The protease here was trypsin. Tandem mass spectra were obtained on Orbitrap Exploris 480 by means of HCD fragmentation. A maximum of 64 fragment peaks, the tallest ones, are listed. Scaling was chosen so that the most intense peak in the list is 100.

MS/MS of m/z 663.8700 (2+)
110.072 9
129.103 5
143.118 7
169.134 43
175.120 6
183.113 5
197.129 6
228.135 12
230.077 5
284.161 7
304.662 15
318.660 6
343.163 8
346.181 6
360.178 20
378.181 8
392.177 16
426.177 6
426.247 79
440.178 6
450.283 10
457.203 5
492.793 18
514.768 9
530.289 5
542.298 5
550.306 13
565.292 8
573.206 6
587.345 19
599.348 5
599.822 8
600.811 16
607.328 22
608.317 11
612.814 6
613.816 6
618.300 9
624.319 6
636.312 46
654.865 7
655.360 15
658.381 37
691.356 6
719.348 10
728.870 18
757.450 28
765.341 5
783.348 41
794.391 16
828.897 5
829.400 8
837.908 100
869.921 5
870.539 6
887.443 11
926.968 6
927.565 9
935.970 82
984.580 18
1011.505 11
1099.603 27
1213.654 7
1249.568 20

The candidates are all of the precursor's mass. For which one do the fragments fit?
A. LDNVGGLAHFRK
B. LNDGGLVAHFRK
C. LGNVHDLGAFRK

It's B: LNDGGLVAHFRK. The b and y ions that match come to 8 for A, 15 for B and 5 for C.

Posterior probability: 99%
Peak assignments: 110.072: imm(H); 129.103: y1-H2O; 228.135: b2; 230.077: int DGG; 343.163: b3; 440.178: b5-NH3; 450.283: y3; 457.203: b5; 492.793: y9^2; 550.306: y10^2; 587.345: y4; 607.328: y11^2; 654.865: p-H2O^2; 655.360: p-NH3^2; 658.381: y5; 757.450: y6; 870.539: y7; 927.565: y8; 984.580: y9; 1099.603: y10; 1213.654: y11